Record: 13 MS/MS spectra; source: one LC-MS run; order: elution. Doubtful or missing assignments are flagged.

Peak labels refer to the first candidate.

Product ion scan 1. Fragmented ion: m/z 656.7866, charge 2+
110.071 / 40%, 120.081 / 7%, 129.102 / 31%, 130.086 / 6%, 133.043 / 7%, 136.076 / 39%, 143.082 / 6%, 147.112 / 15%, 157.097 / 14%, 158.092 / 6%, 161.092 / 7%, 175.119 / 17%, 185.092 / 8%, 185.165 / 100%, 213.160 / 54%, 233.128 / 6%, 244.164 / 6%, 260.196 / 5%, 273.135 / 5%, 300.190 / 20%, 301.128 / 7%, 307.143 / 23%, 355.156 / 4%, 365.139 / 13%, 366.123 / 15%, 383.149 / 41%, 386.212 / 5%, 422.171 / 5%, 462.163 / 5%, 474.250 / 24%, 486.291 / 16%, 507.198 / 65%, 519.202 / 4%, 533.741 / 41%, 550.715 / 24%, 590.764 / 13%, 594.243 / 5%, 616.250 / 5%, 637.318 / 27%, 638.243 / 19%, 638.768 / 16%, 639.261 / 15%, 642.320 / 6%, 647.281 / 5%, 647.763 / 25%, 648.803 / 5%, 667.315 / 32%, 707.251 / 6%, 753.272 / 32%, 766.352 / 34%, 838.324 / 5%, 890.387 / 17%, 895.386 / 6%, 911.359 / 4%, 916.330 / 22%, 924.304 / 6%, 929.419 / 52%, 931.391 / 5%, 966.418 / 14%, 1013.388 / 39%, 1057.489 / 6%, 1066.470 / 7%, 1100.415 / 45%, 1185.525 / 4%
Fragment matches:
110.071  imm(H)
136.076  imm(Y)
158.092  y1-NH3
175.119  y1
355.156  a3
365.139  b3-H2O
366.123  b3-NH3
383.149  b3
474.250  y4
533.741  y8++
590.764  y9++
637.318  y5
647.281  p-H2O++
647.763  p-NH3++
766.352  y6
838.324  b6
929.419  y7
1066.470  y8
Ranking: {"MNHYEYPAMR selected as M+1": "99%"}
Species: Psylliodes chrysocephalus | Stretches of unproven order: P7-M9

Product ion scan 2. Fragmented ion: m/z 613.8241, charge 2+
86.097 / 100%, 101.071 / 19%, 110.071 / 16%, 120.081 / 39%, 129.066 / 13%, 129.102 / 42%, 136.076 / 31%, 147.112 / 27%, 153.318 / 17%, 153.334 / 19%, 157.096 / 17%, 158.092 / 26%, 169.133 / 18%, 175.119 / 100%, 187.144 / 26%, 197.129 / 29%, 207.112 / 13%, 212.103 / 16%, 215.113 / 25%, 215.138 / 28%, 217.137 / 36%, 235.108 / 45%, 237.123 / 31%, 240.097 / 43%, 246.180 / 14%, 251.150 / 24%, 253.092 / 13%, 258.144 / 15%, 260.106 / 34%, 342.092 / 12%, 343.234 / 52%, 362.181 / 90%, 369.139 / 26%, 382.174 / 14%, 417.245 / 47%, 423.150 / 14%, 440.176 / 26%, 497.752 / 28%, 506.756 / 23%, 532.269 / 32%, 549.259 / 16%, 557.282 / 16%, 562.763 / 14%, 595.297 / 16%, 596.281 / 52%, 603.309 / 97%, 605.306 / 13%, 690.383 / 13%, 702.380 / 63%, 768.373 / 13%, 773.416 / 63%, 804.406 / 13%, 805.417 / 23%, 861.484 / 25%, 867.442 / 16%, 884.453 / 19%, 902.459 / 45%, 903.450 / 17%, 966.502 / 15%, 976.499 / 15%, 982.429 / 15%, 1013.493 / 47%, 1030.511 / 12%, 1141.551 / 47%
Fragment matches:
86.097  imm(L/I)
101.071  imm(Q)
158.092  y1-NH3
169.133  a2
175.119  y1
197.129  b2
417.245  y3
506.756  y9-H2O++
532.269  y4
557.282  y10++
603.309  y5
605.306  p-NH3++
702.380  y6
773.416  y7
884.453  y8-H2O
902.459  y8
1013.493  y9-NH3
1030.511  y9
Ranking: {"LT[-18.0106]QEAVADLER": "90%"}
Species: Psylliodes chrysocephalus | Stretches of unproven order: L9-E10

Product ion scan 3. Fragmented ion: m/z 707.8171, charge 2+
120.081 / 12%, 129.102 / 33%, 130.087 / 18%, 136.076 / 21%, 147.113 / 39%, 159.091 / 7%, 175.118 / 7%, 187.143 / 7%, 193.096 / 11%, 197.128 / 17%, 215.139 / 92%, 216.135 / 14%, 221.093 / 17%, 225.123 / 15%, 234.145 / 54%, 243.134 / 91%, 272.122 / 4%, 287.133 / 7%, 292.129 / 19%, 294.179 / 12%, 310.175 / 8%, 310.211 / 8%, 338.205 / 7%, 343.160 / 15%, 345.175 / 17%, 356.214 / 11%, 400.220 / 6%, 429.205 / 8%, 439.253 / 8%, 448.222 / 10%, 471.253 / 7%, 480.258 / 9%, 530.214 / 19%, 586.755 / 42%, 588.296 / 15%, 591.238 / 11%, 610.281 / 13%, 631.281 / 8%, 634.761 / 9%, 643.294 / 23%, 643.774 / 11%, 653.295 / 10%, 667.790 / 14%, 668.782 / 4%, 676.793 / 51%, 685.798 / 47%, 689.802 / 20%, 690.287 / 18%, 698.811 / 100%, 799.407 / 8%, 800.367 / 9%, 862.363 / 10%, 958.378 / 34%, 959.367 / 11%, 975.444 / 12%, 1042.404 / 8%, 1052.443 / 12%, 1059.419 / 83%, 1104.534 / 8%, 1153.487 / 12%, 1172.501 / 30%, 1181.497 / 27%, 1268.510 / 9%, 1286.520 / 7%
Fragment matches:
129.102  y1-H2O
130.087  y1-NH3
147.113  y1
215.139  a2
216.135  y2-H2O
225.123  b2-H2O
234.145  y2
243.134  b2
338.205  b3-H2O
356.214  b3
439.253  b4-H2O
530.214  y9++
586.755  y10++
610.281  y5
643.294  y11++
698.811  p-H2O++
958.378  y8
1042.404  y9-NH3
1059.419  y9
1172.501  y10
1181.497  b10
1268.510  b11
Ranking: {"ELITGC[+57.0215]MPQESK + a sodium ion in place of a proton (+21.982 Da) (site open)": "90%"}
Species: Psylliodes chrysocephalus

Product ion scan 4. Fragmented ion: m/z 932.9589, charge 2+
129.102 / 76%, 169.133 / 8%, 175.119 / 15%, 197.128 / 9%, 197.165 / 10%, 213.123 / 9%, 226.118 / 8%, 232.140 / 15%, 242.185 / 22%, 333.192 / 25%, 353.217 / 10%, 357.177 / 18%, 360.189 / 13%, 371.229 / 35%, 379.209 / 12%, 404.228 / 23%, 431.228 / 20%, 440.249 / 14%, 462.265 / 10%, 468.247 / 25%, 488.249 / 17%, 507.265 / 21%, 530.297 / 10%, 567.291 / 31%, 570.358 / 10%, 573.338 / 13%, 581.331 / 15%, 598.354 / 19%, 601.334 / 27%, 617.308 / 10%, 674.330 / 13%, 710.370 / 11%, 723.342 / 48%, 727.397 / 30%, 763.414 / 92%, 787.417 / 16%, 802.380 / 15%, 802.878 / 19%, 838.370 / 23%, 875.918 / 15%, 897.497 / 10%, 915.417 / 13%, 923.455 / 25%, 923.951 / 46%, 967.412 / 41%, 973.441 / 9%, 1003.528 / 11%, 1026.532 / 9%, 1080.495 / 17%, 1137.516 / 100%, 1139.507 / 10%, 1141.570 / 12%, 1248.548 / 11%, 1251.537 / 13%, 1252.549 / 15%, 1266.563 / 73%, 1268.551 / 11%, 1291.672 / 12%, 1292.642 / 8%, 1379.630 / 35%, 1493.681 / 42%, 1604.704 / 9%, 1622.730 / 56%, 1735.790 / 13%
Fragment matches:
175.119  y1
232.140  y2
242.185  b2
353.217  b3-H2O
357.177  int LEN
371.229  b3
379.209  y3
440.249  b8-H2O++
468.247  b4-NH3
507.265  y4
570.358  a5
581.331  b5-NH3
598.354  b5
710.370  b6-NH3
723.342  y6
727.397  b6
838.370  y7
897.497  b8
923.455  p-H2O++
923.951  p-NH3++
967.412  y8
1080.495  y9
1137.516  y10
1141.570  b10
1248.548  y11-H2O
1266.563  y11
1379.630  y12
1493.681  y13
1604.704  y14-H2O
1622.730  y14
1735.790  y15
Ranking: {"KLENLEGLEDSEQFGR selected as M+1": "99%"}
Species: Psylliodes chrysocephalus | Stretches of unproven order: S11-E12

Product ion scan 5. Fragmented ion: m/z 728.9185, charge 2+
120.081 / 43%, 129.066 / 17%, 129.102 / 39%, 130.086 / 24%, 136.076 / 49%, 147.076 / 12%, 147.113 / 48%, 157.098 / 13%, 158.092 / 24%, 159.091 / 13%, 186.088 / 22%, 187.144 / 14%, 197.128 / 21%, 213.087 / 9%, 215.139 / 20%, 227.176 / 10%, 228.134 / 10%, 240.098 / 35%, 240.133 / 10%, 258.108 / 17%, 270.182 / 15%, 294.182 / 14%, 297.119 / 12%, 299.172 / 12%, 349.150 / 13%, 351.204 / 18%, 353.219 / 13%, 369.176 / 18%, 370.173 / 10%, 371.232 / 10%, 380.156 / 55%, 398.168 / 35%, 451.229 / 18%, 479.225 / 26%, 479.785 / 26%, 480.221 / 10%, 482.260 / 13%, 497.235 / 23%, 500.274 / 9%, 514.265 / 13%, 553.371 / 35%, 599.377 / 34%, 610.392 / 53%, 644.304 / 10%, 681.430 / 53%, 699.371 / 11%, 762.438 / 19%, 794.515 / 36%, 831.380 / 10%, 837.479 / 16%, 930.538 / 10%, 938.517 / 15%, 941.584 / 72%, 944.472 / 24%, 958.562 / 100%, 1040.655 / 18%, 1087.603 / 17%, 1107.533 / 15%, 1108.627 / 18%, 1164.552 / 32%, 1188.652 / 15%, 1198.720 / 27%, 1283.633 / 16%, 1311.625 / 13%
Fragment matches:
120.081  imm(F)
129.102  y1-H2O
130.086  y1-NH3
147.113  y1
240.098  b2-H2O
258.108  b2
297.119  b3-H2O
398.168  b4-H2O
497.235  b5-H2O
553.371  y5
610.392  y6
644.304  b6-H2O
681.430  y7
794.515  y8
941.584  y9
1040.655  y10
1198.720  y12
Ranking: {"EQGTVFLAGPPLVK selected as M+1": "99%"}
Species: Psylliodes chrysocephalus | Stretches of unproven order: E1-Q2, G3-T4, P10-V13

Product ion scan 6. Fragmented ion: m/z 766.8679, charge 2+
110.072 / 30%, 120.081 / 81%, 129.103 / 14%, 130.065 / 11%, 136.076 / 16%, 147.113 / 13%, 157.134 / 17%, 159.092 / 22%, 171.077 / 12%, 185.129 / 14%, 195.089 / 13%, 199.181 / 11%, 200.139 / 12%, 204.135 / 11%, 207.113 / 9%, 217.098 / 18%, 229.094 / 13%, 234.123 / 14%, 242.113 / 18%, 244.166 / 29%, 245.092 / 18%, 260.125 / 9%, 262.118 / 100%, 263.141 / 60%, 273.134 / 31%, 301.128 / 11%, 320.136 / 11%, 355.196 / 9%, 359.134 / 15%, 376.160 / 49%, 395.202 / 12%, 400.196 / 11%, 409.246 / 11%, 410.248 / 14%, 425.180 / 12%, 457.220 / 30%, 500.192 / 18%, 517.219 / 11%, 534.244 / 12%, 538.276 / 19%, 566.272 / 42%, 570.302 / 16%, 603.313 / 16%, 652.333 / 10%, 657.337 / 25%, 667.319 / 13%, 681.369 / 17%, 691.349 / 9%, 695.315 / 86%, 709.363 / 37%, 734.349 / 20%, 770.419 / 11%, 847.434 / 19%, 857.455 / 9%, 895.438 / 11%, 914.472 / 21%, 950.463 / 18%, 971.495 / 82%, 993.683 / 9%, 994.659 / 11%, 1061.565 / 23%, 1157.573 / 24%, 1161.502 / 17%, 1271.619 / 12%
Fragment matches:
110.072  imm(H)
120.081  imm(F)
159.092  imm(W)
195.089  int GH
229.094  int NN
234.123  a2
245.092  b2-NH3
262.118  b2
263.141  y2
273.134  int NW-CO
301.128  int NW
359.134  b3-NH3
376.160  b3
395.202  int SIGH
400.196  y3
457.220  y4
570.302  y5
657.337  y6
770.419  y7
857.455  y8
914.472  y9
971.495  y10
1157.573  y11
1271.619  y12
Ranking: {"FNNWGGSLSIGHPF": "99%"}
Species: Psylliodes chrysocephalus | Cleavage: one end was not made by the enzyme | Stretches of unproven order: F1-N2, P13-F14

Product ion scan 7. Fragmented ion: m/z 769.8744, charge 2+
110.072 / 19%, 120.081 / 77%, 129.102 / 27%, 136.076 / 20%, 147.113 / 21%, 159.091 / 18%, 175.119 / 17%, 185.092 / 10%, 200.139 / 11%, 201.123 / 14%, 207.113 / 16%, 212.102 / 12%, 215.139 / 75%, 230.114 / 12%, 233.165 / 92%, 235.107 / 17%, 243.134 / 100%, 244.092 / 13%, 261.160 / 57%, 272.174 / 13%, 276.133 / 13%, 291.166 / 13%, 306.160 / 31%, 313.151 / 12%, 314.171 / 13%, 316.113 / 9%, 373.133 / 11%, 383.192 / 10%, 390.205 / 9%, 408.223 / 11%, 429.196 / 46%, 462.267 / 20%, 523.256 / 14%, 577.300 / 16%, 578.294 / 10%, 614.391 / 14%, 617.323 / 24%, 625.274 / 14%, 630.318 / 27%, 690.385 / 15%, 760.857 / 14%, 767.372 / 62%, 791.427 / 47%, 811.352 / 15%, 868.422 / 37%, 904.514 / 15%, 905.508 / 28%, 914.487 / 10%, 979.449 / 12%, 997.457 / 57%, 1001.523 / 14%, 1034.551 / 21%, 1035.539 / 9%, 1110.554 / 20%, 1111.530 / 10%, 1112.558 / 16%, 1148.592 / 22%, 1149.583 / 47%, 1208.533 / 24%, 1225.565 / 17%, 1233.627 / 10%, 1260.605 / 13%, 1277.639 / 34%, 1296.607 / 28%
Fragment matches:
120.081  imm(F)
129.102  y1-H2O
147.113  y1
215.139  a2
243.134  b2
314.171  b3
316.113  int EAD
408.223  y3
429.196  b4
523.256  y4
760.857  p-H2O++
767.372  y6
868.422  y7
979.449  y8-H2O
997.457  y8
1110.554  y9
1208.533  y10-NH3
1225.565  y10
1296.607  y11
Ranking: {"LEADIETPFN[+0.9840]NFK": "98%"}
Species: Psylliodes chrysocephalus | Stretches of unproven order: L1-E2, P8-F9, N11-F12

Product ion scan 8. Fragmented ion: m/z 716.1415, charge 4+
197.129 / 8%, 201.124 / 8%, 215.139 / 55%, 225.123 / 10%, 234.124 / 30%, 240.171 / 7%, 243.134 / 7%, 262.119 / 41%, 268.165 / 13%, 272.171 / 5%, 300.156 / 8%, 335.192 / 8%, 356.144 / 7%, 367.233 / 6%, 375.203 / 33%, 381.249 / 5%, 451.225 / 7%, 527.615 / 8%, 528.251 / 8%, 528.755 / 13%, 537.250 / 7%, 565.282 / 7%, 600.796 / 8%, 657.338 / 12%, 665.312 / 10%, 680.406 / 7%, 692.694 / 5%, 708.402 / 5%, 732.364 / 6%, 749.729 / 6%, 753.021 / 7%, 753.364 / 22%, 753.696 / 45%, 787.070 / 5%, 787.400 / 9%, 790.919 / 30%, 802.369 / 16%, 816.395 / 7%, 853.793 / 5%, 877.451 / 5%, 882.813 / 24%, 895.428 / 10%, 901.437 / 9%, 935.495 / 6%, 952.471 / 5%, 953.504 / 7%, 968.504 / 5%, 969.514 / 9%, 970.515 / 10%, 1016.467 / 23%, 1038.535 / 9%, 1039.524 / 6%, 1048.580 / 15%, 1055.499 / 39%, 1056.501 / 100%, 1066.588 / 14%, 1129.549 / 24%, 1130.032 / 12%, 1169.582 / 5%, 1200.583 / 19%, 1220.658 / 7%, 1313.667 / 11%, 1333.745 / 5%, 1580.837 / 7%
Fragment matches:
197.129  b2-H2O
215.139  b2
268.165  int IPG
300.156  int ALD
335.192  y3
381.249  int IPGI
451.225  y8++
527.615  y15+++
537.250  y5
565.282  y10++
600.796  y11++
657.338  y12++
665.312  y6
692.694  y20+++
790.919  y15++
802.369  y7
853.793  y25+++
882.813  y26+++
901.437  y8
1016.467  y9
1038.535  y20++
1129.549  y10
1200.583  y11
1313.667  y12
1580.837  y15
Ranking: {"TLSSLIGLHSASIPGILALDVHQSDTSK selected as M+1": "90%"}
Species: Psylliodes chrysocephalus | Stretches of unproven order: T1-L2, S4-L8, H9-I13, P14-I16, S24-D25, T26-K28

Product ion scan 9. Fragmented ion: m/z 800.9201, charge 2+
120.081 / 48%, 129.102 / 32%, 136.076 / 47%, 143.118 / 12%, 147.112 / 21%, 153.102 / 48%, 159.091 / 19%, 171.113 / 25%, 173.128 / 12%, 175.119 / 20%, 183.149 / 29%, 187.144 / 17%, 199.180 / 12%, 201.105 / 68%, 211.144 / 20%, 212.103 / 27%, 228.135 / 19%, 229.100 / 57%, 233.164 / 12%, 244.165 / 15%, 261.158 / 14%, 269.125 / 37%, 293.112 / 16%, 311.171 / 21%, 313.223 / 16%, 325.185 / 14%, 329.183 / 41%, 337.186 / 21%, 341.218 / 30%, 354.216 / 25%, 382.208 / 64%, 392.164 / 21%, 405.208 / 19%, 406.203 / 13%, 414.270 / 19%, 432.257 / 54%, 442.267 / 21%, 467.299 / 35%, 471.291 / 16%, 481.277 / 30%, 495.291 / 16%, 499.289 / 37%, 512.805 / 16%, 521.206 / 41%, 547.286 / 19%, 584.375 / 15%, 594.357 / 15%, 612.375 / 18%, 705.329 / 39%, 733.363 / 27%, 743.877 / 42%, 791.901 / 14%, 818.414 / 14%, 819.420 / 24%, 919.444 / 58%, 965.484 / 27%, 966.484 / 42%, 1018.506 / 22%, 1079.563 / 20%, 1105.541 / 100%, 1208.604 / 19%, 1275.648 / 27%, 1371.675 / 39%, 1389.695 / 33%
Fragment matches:
159.091  imm(W)
175.119  y1
183.149  a2
211.144  b2
269.125  int PNG
325.185  b3
354.216  a4
382.208  b4
432.257  y4
467.299  a5
495.291  b5
547.286  y5
733.363  y6
743.877  y13++
791.901  p-NH3++
919.444  y7
1018.506  y8
1105.541  y9
1275.648  y11
1371.675  y12-H2O
1389.695  y12
Ranking: {"LPNGISVWWDGISR selected as M+1": "99%"}
Species: Psylliodes chrysocephalus | Stretches of unproven order: G11-S13

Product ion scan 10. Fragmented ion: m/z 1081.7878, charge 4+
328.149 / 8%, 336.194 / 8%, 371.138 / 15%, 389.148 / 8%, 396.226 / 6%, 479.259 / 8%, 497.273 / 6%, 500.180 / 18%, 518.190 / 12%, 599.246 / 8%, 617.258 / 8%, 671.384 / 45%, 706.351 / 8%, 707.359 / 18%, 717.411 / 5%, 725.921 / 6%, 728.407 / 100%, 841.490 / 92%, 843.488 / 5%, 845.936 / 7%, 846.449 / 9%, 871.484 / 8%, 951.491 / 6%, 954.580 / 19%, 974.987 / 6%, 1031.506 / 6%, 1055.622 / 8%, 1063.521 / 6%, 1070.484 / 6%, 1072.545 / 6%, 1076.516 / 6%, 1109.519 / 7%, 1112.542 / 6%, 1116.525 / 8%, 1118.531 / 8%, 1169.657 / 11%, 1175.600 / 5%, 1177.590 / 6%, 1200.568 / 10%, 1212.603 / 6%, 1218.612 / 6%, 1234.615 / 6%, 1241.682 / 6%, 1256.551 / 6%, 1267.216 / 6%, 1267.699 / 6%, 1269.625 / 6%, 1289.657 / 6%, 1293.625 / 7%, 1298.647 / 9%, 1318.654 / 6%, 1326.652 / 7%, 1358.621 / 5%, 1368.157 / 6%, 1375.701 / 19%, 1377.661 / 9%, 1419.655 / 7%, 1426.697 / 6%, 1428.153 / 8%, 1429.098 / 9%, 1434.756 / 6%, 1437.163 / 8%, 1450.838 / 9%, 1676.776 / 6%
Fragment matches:
336.194  y6++
371.138  b3-H2O
389.148  b3
396.226  int PLAN
497.273  int PLANT
500.180  b4-H2O
518.190  b4
599.246  b5-H2O
617.258  b5
671.384  y6
717.411  y14-NH3++
725.921  y14++
728.407  y7
841.490  y8
954.580  y9
1055.622  y10
1169.657  y11
1428.153  b25-H2O++
1437.163  b25++
1450.838  y14
1676.776  b30-NH3++
Ranking: {"EMQEVESNLQEVVFDHLHSTAYQGTPLANTILGPTANIR selected as M+1": "40%", "EMQEVESN[+0.9840]LQEVVFDHLHSTAYQGTPLANTILGPTANIR": "20%", "EMQEVESNLQ[+0.9840]EVVFDHLHSTAYQGTPLANTILGPTANIR": "10%", "EMQEVESNLQEVVFDHLHSTAYQ[+0.9840]GTPLANTILGPTANIR": "10%"}
Species: Psylliodes chrysocephalus

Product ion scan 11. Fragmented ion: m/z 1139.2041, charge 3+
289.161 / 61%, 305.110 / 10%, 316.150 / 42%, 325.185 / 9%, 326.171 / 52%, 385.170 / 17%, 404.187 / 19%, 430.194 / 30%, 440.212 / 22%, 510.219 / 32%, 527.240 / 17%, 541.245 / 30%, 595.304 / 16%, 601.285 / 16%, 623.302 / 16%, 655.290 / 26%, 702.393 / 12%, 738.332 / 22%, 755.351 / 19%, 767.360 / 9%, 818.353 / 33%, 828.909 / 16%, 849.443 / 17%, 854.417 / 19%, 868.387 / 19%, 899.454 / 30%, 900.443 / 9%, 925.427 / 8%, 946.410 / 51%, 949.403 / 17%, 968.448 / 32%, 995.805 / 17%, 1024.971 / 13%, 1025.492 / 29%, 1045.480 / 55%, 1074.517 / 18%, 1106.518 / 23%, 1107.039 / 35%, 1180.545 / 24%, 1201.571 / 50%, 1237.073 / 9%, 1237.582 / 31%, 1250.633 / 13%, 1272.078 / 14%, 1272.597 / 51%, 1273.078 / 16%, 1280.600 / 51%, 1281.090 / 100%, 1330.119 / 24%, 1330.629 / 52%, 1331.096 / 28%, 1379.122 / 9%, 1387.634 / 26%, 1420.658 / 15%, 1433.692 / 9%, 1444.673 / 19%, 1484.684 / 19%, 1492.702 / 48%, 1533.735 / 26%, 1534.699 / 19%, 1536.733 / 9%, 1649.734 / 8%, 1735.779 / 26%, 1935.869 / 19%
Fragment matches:
289.161  y2
316.150  b3
325.185  int NPL
326.171  int PLD
404.187  y3
430.194  b4
440.212  int IDNP
510.219  b5-NH3
527.240  b5
541.245  y4
601.285  y10++
623.302  b6-NH3
655.290  y5
738.332  b7-NH3
755.351  b7
767.360  y13++
818.353  y6
854.417  b8
868.387  y15++
946.410  y7
968.448  y17++
1045.480  y8
1106.518  y19++
1201.571  y10
1237.073  y21++
1237.582  y21++ M+1
1272.078  y22-NH3++
1272.597  y11
1280.600  y22++
1330.119  y23++
1330.629  y23++ M+1
1379.122  y24-NH3++
1387.634  y24++
1492.702  y26++
1533.735  y13
1735.779  y15
1935.869  y17
Ranking: {"SIDNPLDVSNFYLSLSDNFAGVVQYNHDNR selected as M+2": "98%"}
Species: Psylliodes chrysocephalus | Stretches of unproven order: S1-D3, N10-F11, Y12-L13, S14-L15, S16-D17, N18-F19, G21-V22, N29-R30

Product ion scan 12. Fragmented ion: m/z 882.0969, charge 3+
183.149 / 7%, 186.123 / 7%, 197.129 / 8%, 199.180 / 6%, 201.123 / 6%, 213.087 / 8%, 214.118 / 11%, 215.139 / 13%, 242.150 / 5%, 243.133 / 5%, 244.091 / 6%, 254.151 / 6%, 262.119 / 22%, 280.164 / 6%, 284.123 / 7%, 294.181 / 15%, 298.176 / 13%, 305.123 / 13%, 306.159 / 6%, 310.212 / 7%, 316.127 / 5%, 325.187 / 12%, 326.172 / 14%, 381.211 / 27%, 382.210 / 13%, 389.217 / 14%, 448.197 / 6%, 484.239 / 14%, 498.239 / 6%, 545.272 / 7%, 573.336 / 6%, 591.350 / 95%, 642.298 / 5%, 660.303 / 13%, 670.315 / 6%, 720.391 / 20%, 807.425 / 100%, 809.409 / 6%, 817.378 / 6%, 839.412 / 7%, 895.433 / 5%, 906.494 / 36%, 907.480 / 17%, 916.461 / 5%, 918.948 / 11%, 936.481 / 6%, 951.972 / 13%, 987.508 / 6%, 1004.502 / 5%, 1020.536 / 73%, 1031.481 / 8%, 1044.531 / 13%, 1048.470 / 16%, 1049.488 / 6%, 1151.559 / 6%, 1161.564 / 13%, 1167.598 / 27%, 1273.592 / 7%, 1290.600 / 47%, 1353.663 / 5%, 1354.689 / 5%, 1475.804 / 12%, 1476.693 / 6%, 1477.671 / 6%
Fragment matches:
186.123  int NV-CO
197.129  int PV
201.123  int LS
214.118  int NV
215.139  int LE-CO
243.133  int LE
244.091  int QD
254.151  int GPV
262.119  int FN
280.164  int PLS-H2O
294.181  y2
298.176  int PLS
316.127  int EW
325.187  int PVQ
381.211  y3
382.210  int GPVQ
448.197  int WFN
484.239  int PSGLE
545.272  b5
573.336  y5-H2O
591.350  y5
642.298  b6-H2O
660.303  b6
670.315  int PSGLEW
720.391  y6
807.425  y7
906.494  y8
918.948  y16++
1020.536  y9
1048.470  b10
1161.564  b11
1167.598  y10
1273.592  b12-NH3
1290.600  b12
1353.663  y11
1476.693  b13
Ranking: {"YGPVQDFPSGLEWFNVSEPLSFK selected as M+1": "99%"}
Species: Psylliodes chrysocephalus | Stretches of unproven order: Y1-Q5, P8-G10, P19-L20, F22-K23

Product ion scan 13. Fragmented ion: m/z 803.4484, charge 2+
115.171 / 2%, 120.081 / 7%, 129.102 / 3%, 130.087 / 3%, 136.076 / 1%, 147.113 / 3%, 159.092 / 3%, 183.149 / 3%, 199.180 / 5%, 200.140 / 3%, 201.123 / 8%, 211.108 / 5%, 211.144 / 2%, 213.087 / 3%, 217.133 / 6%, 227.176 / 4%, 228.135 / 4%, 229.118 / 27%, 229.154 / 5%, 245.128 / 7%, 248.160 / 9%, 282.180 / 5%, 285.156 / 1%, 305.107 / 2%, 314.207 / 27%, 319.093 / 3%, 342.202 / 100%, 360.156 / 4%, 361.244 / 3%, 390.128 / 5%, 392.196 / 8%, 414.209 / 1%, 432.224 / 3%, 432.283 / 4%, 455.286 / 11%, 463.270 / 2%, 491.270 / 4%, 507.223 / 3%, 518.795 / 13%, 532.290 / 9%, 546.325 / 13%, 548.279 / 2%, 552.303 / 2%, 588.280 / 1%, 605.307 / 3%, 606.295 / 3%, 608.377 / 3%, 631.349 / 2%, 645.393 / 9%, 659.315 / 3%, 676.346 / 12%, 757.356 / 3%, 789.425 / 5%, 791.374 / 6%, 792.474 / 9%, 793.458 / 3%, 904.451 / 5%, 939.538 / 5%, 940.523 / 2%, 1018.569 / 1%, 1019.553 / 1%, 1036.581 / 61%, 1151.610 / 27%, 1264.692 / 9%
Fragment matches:
120.081  imm(F)
129.102  y1-H2O
130.087  y1-NH3
147.113  y1
199.180  int LL-CO
201.123  a2
211.108  b2-H2O
213.087  int DP
217.133  int PF-CO
227.176  int LL
229.118  b2
245.128  int PF
248.160  y2
285.156  int VNA
314.207  a3
342.202  b3
360.156  int DPF
361.244  y3
392.196  int PFF
432.224  int FVNA
432.283  y4
455.286  b4
507.223  int DPFF
518.795  y9++
546.325  y5
552.303  b5-H2O
605.307  int PFFVN
645.393  y6
676.346  int PFFVNA
939.538  y8
1018.569  y9-H2O
1019.553  y9-NH3
1036.581  y9
1151.610  y10
1264.692  y11
Ranking: {"[+27.9949]-SLLLDPFFVNAITK": "65%", "S[+27.9949]LLLDPFFVNAITK": "25%"}
The site of the modification is ambiguous.
Species: Psylliodes chrysocephalus

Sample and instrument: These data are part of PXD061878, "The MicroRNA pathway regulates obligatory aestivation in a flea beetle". This one is from Psylliodes chrysocephalus. The sample: material: whole body, adult females (pool of 4). Proteolytic enzyme: trypsin. Acquisition details: instrument Q Exactive, fragmentation HCD.